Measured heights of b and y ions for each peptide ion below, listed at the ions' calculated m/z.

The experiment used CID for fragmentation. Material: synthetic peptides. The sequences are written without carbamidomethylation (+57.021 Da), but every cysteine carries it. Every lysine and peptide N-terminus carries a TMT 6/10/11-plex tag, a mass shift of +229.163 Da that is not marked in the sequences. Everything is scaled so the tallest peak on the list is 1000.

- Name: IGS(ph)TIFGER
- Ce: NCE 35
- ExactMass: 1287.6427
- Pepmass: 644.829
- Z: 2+
#M/Z Relative ion
304.162 50 y2
311.171 20 y5(2+)
343.254 270 b1
361.183 290 y3
361.695 50 y6(2+)
400.276 140 b2
445.194 40 y7(2+)
473.705 130 y8(2+)
508.251 790 y4
567.274 80 b3
621.336 380 y5
668.322 60 b4
722.383 1000 y6
781.406 290 b5
889.382 120 y7
928.474 250 b6
946.403 110 y8
985.496 50 b7
1114.538 240 b8
$$$$

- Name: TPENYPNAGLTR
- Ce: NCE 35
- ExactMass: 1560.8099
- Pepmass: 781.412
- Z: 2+
#M/Z Relative ion
331.218 230 b1
364.706 20 y7(2+)
389.251 10 y3
428.271 10 b2
446.272 30 y4
503.259 20 y9(2+)
517.309 30 y5
557.313 90 b3
616.307 40 y11(2+)
631.352 20 y6
671.356 70 b4
728.405 220 y7
834.419 180 b5
891.468 60 y8
1005.511 200 y9
1045.515 50 b7
1116.552 50 b8
1134.554 20 y10
1173.574 50 b9
1231.607 1000 y11
1286.658 40 b10
1387.706 80 b11
$$$$

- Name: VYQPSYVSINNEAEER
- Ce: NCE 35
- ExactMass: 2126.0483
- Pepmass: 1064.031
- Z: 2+
#M/Z Relative ion
304.162 30 y2
329.239 130 b1
487.731 20 y8(2+)
492.302 260 b2
504.241 110 y4
620.361 580 b3
633.284 20 y5
717.413 20 b4
747.327 70 y6
754.355 20 y13(2+)
804.445 80 b5
861.370 130 y7
967.509 210 b6
974.454 60 y8
1066.577 40 b7
1153.609 90 b8
1160.554 140 y10
1266.693 60 b9
1323.618 70 y11
1380.736 50 b10
1410.650 80 y12
1494.779 30 b11
1507.702 1000 y13
1623.822 60 b12
1635.761 80 y14
1798.824 230 y15
1823.901 60 b14
1952.944 60 b15
$$$$

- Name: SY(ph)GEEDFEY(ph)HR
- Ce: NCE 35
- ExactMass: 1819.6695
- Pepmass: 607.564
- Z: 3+
#M/Z Relative ion
175.119 40 y1
278.107 120 y3(2+)
312.178 130 y2
317.202 20 b1
342.629 70 y4(2+)
416.163 1000 y5(2+)
473.676 530 y6(2+)
538.198 130 y7(2+)
555.208 610 y3
560.232 160 b2
602.719 70 y8(2+)
617.253 130 b3
631.230 20 y9(2+)
684.250 390 y4
746.296 520 b4
823.786 90 b10(2+)
831.319 220 y5
875.339 300 b5
946.345 150 y6
990.365 740 b6
1137.434 70 b7
1266.476 40 b8
1509.506 10 b9
$$$$

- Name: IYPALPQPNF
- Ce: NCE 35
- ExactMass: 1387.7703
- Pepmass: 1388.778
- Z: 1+
#M/Z Relative ion
506.318 170 b2
602.293 130 y5
603.370 50 b3
674.407 370 b4
715.377 40 y6
786.414 20 y7
787.492 1000 b5
883.467 210 y8
884.544 30 b6
1012.603 460 b7
1046.531 300 y9
1223.699 110 b9
$$$$

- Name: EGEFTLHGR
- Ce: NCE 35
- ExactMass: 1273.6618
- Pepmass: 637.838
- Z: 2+
#M/Z Relative ion
232.140 80 y2
359.213 450 b1
365.703 20 y6(2+)
369.199 160 y3
416.234 100 b2
430.225 20 y7(2+)
458.735 20 y8(2+)
482.283 140 y4
522.272 400 b7(2+)
545.277 820 b3
550.782 380 b8(2+)
583.331 180 y5
692.345 190 b4
730.399 810 y6
793.393 480 b5
859.442 80 y7
906.477 1000 b6
916.464 920 y8
1043.536 220 b7
1100.557 480 b8
$$$$

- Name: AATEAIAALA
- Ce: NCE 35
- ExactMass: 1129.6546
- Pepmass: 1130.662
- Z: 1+
#M/Z Relative ion
372.244 10 b2
473.292 20 b3
602.335 120 b4
673.372 260 b5
786.456 380 b6
857.493 430 b7
928.530 1000 b8
1041.614 650 b9
$$$$

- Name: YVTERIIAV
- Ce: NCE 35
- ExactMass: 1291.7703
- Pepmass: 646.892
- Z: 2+
#M/Z Relative ion
189.123 20 y2
393.234 390 b1
401.245 20 y7(2+)
439.750 710 b5(2+)
492.302 330 b2
496.292 340 b6(2+)
552.834 1000 b7(2+)
571.393 450 y5
588.353 780 b8(2+)
593.350 210 b3
700.435 70 y6
722.392 390 b4
801.483 390 y7
878.493 40 b5
900.551 570 y8
991.577 30 b6
1104.661 50 b7
1175.699 20 b8
$$$$

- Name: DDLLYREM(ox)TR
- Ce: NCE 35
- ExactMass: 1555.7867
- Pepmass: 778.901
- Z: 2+
#M/Z Relative ion
345.197 231 b1
460.224 308 b2
549.292 308 y8(2+)
606.806 1000 y9(2+)
1097.577 231 y8
1134.599 77 b7
1212.604 154 y9
$$$$

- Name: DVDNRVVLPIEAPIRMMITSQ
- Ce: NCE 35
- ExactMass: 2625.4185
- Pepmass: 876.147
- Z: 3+
#M/Z Relative ion
345.197 100 b1
415.222 30 b5(2+)
444.266 20 b2
464.756 20 b6(2+)
514.290 70 b7(2+)
559.292 380 b3
570.832 100 b8(2+)
574.302 10 y10(2+)
619.359 30 b9(2+)
638.823 20 y11(2+)
673.335 20 b4
675.901 70 b10(2+)
710.321 50 y6
740.422 230 b11(2+)
743.891 20 y13(2+)
775.941 150 b12(2+)
800.433 30 y14(2+)
824.467 30 b13(2+)
829.437 10 b5
849.968 60 y15(2+)
866.422 50 y7
928.505 10 b6
959.060 20 b15(2+)
977.552 10 y17(2+)
1024.580 20 b16(2+)
1027.573 60 b7
1034.574 1000 y18(2+)
1076.559 110 y9
1090.100 30 b17(2+)
1092.087 10 y19(2+)
1140.657 80 b8
1141.622 110 y20(2+)
1146.642 50 b18(2+)
1147.596 150 y10
1197.166 60 b19(2+)
1237.710 20 b9
1240.682 50 b20(2+)
1276.639 40 y11
1350.794 10 b10
1479.837 10 b11
1486.776 80 y13
1599.860 30 y14
$$$$

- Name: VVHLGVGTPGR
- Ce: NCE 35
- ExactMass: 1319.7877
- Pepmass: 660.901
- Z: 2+
#M/Z Relative ion
322.180 20 y7(2+)
329.193 920 y3
368.239 90 b5(2+)
378.722 10 y8(2+)
417.774 20 b6(2+)
428.307 600 b2
430.241 50 y4
446.284 70 b7(2+)
447.251 230 y9(2+)
487.262 260 y5
496.785 80 y10(2+)
545.335 60 b9(2+)
565.366 630 b3
573.845 80 b10(2+)
586.331 150 y6
643.352 810 y7
678.450 260 b4
735.471 220 b5
756.436 510 y8
834.540 160 b6
891.561 180 b7
893.495 1000 y9
992.564 970 y10
1146.683 150 b10
$$$$

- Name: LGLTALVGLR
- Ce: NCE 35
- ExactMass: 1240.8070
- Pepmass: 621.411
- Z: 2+
#M/Z Relative ion
175.119 20 y1
288.203 10 y2
343.254 290 b1
345.224 80 y3
365.235 20 y7(2+)
400.276 250 b2
421.777 10 y8(2+)
444.293 80 y4
513.360 240 b3
557.377 110 y5
614.407 110 b4
628.414 110 y6
685.445 500 b5
729.462 350 y7
798.529 690 b6
842.546 150 y8
897.597 420 b7
899.567 1000 y9
954.619 420 b8
1067.703 180 b9
$$$$